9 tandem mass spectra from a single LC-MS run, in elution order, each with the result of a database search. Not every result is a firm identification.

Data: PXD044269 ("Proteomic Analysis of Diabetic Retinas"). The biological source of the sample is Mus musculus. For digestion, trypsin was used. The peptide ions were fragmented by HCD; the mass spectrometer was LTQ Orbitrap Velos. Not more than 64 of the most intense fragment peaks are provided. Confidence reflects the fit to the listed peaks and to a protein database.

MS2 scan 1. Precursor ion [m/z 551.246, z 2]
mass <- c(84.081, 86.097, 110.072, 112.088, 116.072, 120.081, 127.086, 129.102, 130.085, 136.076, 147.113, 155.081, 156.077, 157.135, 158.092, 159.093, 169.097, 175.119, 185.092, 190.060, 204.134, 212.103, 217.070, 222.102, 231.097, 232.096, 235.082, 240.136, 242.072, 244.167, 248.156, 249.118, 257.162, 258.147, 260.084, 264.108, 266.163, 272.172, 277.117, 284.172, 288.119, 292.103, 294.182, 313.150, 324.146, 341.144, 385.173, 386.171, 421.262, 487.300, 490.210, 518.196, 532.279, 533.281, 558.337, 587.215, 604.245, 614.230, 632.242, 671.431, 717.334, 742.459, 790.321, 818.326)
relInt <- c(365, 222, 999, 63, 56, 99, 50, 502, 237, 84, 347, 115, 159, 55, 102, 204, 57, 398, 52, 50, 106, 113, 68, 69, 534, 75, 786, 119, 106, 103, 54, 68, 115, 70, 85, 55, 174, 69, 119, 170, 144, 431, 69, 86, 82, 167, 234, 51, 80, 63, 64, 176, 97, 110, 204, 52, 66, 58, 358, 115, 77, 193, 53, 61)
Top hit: HN(-17.03)GPENWHK
How sure: likely, 75%
Lower-ranked matches: something else - long shot, 25%
What each peak is:
mz,ion
147.113,y1
284.172,y2
235.082,b2
292.103,b3
518.196,b5
632.242,b6
818.326,b7
129.102,y1-H2O
130.085,y1-NH3
266.163,y2-H2O
217.070,b2-H2O
614.230,b6-H2O
264.108,a3
604.245,a6
790.321,a7
341.144,internal PEN
84.081,Imm-K-NH3
110.072,Imm-H
159.093,Imm-W

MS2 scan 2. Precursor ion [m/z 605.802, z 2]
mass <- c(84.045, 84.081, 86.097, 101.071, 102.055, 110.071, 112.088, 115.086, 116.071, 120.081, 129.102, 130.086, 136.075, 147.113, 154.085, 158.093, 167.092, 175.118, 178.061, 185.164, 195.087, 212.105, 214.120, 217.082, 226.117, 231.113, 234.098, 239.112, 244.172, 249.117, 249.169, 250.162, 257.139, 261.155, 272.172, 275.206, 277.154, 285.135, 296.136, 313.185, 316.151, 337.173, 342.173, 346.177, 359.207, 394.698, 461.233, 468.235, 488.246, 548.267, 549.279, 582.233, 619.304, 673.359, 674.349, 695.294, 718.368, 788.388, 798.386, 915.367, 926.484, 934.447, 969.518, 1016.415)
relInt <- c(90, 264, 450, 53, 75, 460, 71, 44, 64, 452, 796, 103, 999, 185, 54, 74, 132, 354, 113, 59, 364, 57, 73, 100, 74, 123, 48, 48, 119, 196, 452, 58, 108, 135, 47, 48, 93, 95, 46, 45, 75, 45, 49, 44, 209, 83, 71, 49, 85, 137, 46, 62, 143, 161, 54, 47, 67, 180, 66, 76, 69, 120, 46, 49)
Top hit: YLSEVASGE(+14.02)NK
How sure: likely, 75%
Lower-ranked matches: something else - long shot, 25%
What each peak is:
mz,ion
147.113,y1
261.155,y2
461.233,y4
548.267,y5
619.304,y6
718.368,y7
934.447,y9
277.154,b2
129.102,y1-H2O
130.086,y1-NH3
346.177,b3-H2O
316.151,internal SEV
84.045,Imm-E-H2O
84.081,Imm-K-NH3
86.097,Imm-L/I
102.055,Imm-E
136.075,Imm-Y

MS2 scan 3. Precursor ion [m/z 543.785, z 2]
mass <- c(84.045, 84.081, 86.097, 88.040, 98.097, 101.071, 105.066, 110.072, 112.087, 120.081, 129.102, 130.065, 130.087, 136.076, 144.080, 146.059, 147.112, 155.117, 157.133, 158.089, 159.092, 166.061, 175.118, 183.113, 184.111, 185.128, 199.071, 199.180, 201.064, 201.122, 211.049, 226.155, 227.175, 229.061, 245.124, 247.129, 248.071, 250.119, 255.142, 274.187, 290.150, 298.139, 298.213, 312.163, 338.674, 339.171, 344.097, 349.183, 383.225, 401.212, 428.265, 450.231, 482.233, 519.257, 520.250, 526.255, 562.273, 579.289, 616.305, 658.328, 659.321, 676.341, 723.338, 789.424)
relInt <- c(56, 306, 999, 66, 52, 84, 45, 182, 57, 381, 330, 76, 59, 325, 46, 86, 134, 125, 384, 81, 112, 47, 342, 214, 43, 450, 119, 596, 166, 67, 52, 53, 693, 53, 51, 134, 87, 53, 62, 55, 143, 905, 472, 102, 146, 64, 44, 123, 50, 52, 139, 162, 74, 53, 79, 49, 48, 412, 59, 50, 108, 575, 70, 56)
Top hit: (+26.02)-VGDLPPGSYR
How sure: very likely, 85%
Lower-ranked matches: something else - long shot, 15%
Source protein: Beta-crystallin B1 (Crybb1, Q9WVJ5); Position in protein: 49-58
What each peak is:
mz,ion
175.118,y1
482.233,y4
579.289,y5
290.150,y5^2
676.341,y6
338.674,y6^2
789.424,y7
183.113,b2
298.139,b3
658.328,y6-H2O
659.321,y6-NH3
98.097,a1
155.117,a2
86.097,Imm-L/I
88.040,Imm-D
112.087,Imm-R-NH3
136.076,Imm-Y

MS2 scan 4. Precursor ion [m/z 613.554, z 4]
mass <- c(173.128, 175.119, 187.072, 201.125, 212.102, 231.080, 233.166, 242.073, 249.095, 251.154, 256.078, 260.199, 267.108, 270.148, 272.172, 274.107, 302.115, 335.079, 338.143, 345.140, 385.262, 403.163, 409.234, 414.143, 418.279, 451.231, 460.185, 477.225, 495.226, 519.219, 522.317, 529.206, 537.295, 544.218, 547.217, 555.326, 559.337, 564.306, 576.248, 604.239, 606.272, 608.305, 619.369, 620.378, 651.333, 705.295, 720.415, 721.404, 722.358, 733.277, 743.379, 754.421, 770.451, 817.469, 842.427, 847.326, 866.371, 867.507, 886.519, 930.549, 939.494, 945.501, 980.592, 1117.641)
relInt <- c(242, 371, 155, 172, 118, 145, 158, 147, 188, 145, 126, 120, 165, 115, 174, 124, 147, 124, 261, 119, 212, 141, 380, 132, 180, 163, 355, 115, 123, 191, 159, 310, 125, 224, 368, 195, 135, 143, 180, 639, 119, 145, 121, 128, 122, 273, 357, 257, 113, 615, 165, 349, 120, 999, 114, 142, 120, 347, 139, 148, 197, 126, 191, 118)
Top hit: M(+15.99)TATGS(-18.01)GENSTVAEHLIAQHSAIK
How sure: long shot, 20%
Lower-ranked matches: M(+15.99)TAT(-18.01)GSGENSTVAEHLIAQHSAIK - long shot, 20%; M(+15.99)TATGSGE(-18.01)NSTVAEHLIAQHSAIK - long shot, 15%; M(+15.99)T(-18.01)ATGSGENSTVAEHLIAQHSAIK - long shot, 15%; something else - long shot, 30%
These differ only in where the modification sits.
What each peak is under the best match:
mz,ion
260.199,y2
555.326,y5
754.421,y7
867.507,y8
980.592,y9
1117.641,y10
559.337,y10^2
249.095,b2
547.217,b6
604.239,b7
733.277,b8
847.326,b9
201.125,y4-NH3^2
231.080,b2-H2O
302.115,b3-H2O
403.163,b4-H2O
460.185,b5-H2O
529.206,b6-H2O
576.248,a7
338.143,internal AEH
451.231,internal AEHL

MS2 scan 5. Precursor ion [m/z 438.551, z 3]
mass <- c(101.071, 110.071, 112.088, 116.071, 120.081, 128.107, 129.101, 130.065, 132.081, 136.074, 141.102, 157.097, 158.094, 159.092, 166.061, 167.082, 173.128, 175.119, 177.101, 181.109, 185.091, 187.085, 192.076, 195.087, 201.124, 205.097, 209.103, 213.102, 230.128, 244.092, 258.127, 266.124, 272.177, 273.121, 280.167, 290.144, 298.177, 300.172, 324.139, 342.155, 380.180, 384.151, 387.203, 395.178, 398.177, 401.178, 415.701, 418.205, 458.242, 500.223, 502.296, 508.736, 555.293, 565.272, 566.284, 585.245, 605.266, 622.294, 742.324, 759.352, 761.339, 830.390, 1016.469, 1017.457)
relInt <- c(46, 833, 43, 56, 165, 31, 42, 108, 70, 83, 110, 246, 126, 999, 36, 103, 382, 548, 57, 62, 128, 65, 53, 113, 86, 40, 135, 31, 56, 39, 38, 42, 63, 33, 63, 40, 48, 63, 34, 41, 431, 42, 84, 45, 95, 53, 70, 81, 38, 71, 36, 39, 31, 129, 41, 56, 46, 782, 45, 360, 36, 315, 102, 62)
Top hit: PSLWAHGFQDR
How sure: near certain, 99%
Source protein: Beta-crystallin B3 (Crybb3, Q9JJU9); Position in protein: 137-147; Peptide ends: one end was not made by the enzyme
What each peak is:
mz,ion
175.119,y1
290.144,y2
418.205,y3
565.272,y4
622.294,y5
759.352,y6
380.180,y6^2
830.390,y7
415.701,y7^2
1016.469,y8
508.736,y8^2
185.091,b2
298.177,b3
555.293,b5
158.094,y1-NH3
273.121,y2-NH3
401.178,y3-NH3
605.266,y5-NH3
742.324,y6-NH3
500.223,y8-NH3^2
167.082,b2-H2O
280.167,b3-H2O
157.097,a2
173.128,internal SL-CO
177.101,internal GF-CO
181.109,internal AH-CO
195.087,internal HG
201.124,internal SL
205.097,internal GF
209.103,internal AH
244.092,internal QD
266.124,internal AHG
272.177,internal LW-CO
300.172,internal LW
342.155,internal HGF
387.203,internal SLW
458.242,internal SLWA
101.071,Imm-Q
110.071,Imm-H
112.088,Imm-R-NH3
120.081,Imm-F
159.092,Imm-W

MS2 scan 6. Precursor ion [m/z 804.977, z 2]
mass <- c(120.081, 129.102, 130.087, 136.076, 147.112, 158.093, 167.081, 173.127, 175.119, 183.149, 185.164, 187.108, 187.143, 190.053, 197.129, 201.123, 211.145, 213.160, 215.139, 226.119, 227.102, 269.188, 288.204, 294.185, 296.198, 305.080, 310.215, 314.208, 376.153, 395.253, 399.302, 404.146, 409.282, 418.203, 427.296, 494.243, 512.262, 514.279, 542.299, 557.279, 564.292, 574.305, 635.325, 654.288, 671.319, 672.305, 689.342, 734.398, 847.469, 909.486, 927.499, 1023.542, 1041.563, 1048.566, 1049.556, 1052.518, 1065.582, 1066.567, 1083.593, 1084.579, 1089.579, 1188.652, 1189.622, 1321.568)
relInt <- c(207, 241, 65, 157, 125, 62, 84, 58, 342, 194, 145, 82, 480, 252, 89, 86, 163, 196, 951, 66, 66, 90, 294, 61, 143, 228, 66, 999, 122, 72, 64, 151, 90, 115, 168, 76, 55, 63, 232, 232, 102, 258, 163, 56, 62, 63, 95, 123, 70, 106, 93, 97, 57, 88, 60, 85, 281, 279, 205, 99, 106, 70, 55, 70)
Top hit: TLVLVPLLAN(+0.98)NRER
How sure: very likely, 95%
Source protein: S-arrestin (Sag, P20443); Position in protein: 278-291
What each peak is:
mz,ion
175.119,y1
574.305,y4
1083.593,y9
542.299,y9^2
215.139,b2
314.208,b3
427.296,b4
158.093,y1-NH3
557.279,y4-NH3
671.319,y5-H2O
672.305,y5-NH3
1065.582,y9-H2O
1066.567,y9-NH3
197.129,b2-H2O
296.198,b3-H2O
409.282,b4-H2O
187.143,a2
183.149,internal PL-CO
185.164,internal LV-CO
211.145,internal PL
213.160,internal LV
310.215,internal LVP

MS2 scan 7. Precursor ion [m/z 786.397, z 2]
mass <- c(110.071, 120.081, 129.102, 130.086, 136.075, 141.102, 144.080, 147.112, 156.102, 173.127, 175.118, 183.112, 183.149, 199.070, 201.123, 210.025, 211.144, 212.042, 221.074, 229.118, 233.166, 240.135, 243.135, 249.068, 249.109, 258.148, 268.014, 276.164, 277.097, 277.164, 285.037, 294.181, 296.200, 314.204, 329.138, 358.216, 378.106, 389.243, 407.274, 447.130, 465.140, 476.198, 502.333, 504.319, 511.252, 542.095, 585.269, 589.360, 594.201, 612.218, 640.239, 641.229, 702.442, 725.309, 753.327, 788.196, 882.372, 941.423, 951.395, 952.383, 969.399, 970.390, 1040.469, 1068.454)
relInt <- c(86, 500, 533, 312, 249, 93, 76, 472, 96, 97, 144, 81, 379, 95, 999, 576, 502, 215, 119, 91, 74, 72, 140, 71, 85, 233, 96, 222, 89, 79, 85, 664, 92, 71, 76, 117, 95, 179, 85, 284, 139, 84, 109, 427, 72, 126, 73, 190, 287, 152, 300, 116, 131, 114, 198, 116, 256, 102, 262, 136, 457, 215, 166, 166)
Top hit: M(+15.99)FE(-18.01)SFIESVPLFK
How sure: long shot, 30%
Lower-ranked matches: M(+15.99)FESFIE(-18.01)SVPLFK - long shot, 20%; M(+15.99)FES(-18.01)FIESVPLFK - long shot, 20%; M(+15.99)FESFIES(-18.01)VPLFK - long shot, 10%; something else - long shot, 20%
These differ only in where the modification sits.
Source protein: cAMP-dependent protein kinase type II-alpha regulatory subunit (Prkar2a, P12367); Position in protein: 248-260
What each peak is under the best match:
mz,ion
147.112,y1
294.181,y2
504.319,y4
640.239,b5
753.327,b6
882.372,b7
969.399,b8
1068.454,b9
129.102,y1-H2O
130.086,y1-NH3
277.097,b2-H2O
951.395,b8-H2O
1040.469,a9
120.081,Imm-F

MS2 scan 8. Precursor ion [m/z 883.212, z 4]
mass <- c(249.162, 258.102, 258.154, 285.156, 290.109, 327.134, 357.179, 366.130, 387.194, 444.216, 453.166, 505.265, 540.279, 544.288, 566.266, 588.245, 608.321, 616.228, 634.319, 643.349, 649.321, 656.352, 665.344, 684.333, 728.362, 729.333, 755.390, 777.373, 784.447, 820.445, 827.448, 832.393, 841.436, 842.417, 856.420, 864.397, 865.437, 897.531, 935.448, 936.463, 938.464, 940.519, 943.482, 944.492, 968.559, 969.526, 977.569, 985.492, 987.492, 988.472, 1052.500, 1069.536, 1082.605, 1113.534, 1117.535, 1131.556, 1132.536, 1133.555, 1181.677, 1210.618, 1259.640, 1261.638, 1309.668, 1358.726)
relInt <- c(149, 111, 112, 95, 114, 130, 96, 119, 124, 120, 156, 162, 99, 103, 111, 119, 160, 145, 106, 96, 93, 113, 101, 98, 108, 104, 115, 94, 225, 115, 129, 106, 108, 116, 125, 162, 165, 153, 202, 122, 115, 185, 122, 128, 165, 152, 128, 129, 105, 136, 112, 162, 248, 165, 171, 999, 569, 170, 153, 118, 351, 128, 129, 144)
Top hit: IKVSVEQIANVVLYSSDYYVKPVASE(+14.02)ETQEK
How sure: long shot, 20%
Lower-ranked matches: IKVSVEQIANVVLYSSDYYVKPVASEE(+14.02)TQEK - long shot, 20%; something else - toss-up, 60%
These differ only in where the modification sits.
What each peak is under the best match:
mz,ion
505.265,y4
777.373,y6
864.397,y7
935.448,y8
1131.556,y10
1259.640,y11
1358.726,y12
784.447,b7
897.531,b8
968.559,b9
1082.605,b10
1181.677,b11
387.194,y3-NH3
1113.534,y10-H2O
285.156,internal ANV
357.179,internal VEQ
366.130,internal SDY

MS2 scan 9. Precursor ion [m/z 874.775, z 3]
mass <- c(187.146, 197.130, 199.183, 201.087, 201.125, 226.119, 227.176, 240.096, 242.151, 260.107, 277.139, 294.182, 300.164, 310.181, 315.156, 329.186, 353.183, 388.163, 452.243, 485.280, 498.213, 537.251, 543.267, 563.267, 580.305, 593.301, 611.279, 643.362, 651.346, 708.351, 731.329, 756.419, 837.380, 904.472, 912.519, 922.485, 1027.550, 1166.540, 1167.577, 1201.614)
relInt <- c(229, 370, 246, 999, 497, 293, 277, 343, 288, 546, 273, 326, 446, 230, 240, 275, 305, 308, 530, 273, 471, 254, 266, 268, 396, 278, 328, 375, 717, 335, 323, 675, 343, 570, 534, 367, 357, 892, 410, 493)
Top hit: AEMQQILQGLDKVAEEWAQGTFK selected as M+2
How sure: very likely, 85%
Lower-ranked matches: something else - long shot, 15%
Source protein: Argininosuccinate lyase (Asl, Q91YI0); Position in protein: 58-80
What each peak is:
mz,ion
294.182,y2
452.243,y4
580.305,y5
651.346,y6
1166.540,y10
201.087,b2
1201.614,y21-H2O^2
388.163,internal MQQ